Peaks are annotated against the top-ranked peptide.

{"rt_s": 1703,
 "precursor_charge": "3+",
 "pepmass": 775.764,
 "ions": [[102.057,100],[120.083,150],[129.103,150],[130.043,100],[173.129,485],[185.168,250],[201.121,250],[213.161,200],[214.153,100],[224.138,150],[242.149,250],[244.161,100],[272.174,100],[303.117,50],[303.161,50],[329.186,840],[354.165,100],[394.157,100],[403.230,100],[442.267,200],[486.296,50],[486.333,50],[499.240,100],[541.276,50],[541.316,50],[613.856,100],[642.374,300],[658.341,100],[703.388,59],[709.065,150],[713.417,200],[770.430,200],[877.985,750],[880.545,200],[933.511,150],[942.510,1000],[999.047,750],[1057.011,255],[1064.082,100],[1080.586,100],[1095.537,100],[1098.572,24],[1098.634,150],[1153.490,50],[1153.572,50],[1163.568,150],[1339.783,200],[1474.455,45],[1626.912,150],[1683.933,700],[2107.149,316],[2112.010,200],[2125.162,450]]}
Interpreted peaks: y2 +PR (272.17) | y4 +TI (486.30) | y7 +AGV (713.42) | y11 (1098.63) | y12++ +Q (613.86) | y13 +I (1339.78) | y16 +SSI (1626.91) | y17 +G (1683.93) | y18++ +A (877.99) | y19++ +E (942.51) | y20++ +I (999.05) | y21 +Q (2125.16) | b2 +TV (201.12) | b3 +Q (329.19) | b4 +I (442.27) | y19-H2O++ (933.51) | y21-H2O (2107.15) | a2 (173.13) | internal-QI-CO (214.15) | internal-QI (242.15)
Candidates, best first:
* TVQIEAGSSIIQAADKAGVTIPR (prob. 0.99)
Modified residues: none; Monoisotopic mass: 2324.2700 Da; Intensity explained: 65%; Bond coverage: 12 of 22; Order taken from the database: T1-V2, S8-I10, A13-K16, A17-V19, T20-I21, P22-R23

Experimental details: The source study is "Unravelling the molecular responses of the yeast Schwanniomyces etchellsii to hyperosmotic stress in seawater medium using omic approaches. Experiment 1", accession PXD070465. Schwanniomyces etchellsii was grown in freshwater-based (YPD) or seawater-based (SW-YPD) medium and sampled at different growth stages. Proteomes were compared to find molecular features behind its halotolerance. The sample: organism: Schwanniomyces etchellsii; strain: CECT 11406; material: yeast cells. Proteins were proteolysed with trypsin. Instrument: TripleTOF 6600+.